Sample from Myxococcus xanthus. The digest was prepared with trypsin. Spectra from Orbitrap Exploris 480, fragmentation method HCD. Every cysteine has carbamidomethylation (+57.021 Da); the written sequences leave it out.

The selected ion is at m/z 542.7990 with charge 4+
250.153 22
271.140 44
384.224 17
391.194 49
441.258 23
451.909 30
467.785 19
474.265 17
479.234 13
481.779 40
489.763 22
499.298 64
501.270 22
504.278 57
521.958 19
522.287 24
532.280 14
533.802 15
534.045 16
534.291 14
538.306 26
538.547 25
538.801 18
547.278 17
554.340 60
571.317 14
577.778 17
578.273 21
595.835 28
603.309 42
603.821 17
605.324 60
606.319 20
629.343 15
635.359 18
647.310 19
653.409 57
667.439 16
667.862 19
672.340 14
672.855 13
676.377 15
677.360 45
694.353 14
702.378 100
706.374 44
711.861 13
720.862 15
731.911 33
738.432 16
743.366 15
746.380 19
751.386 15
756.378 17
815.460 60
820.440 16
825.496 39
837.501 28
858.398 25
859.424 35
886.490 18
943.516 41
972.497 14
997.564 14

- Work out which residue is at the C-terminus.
  Arginine (R).

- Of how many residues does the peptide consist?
  20 residues long.

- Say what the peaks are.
  391.194 y3 +SER, 504.278 y4 +L, 605.324 y5 +T, 706.374 y6 +T, 489.763 y9(2+) +SGK, 547.278 y10(2+) +D, 603.821 y11(2+) +I, 751.386 y14(2+) +SAH, 554.340 b5, 825.496 b8 +ISA, 481.779 b9(2+) +H, 595.835 b11(2+) +ID, 667.862 b13(2+) +SG, 731.911 b14(2+) +K, 521.958 b15(3+) +T, 538.547 parent-NH3(4+), 441.258 int(RNIG), 538.801 parent-NH3(4+) M+1

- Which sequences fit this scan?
  IRNIGISAHIDSGKTTLSER
Certainty: high
Apparently also in the isolation window: AAGAIVEEIGR, 2+, precursor 543.30. Ions: 271.140 b4, 384.224 b5, 474.265 y4, 603.309 y5, 702.378 y6, 815.460 y7, 943.516 y9